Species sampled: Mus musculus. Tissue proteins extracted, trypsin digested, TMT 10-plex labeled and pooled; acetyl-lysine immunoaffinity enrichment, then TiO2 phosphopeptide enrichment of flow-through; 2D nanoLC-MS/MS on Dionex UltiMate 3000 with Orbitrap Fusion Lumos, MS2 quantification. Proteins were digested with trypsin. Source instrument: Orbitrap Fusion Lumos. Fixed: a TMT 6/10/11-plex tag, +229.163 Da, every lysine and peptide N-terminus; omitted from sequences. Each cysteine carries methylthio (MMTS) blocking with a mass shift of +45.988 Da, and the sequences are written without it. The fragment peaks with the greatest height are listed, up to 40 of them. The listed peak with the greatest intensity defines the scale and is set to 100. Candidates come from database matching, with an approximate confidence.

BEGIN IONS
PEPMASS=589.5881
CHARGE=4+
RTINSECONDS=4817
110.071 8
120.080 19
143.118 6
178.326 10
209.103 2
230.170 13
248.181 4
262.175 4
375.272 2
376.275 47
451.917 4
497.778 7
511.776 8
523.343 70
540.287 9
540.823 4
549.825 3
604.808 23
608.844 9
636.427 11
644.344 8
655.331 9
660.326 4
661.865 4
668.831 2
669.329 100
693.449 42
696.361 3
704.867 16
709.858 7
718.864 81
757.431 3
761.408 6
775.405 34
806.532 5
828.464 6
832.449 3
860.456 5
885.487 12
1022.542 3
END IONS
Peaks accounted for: y1+ +K 376.275, y2+ +F 523.343, y2++ 262.175, y3+ +L 636.427, y4+ +G 693.449, y5+ +I 806.532, b4+ 644.344, b5+ +L 757.431, b6+ +A 828.464, b7+ +G 885.487, b8+ +H 1022.542, b8++ 511.776, b9++ +G 540.287, b10++ +Q[+0.9840] 604.808, b11++ +E 669.329, b12++ +V 718.864, b13++ +L 775.405, b15++ +IG 860.456, b11-H2O++ 660.326, b12-H2O++ 709.858, immonium H 110.071, immonium F 120.080, whole tag 230.170
Peptide call: VEADLAGHGQ[+0.9840]EVLIGLFK
Confidence: 99%
Other possibilities: none
Mods: deamidation on Q10; Formula: C102[13C]8H177N23[15N]2O31; Calculated mass: 2354.3251 Da; Precursor error: -0.8 ppm; Bond coverage: 14 of 17; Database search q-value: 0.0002; Protein match: Myoglobin (Mb, P04247); Residues: 18-35; Taxon: Mus musculus; Measured neutral mass: 2354.323 Da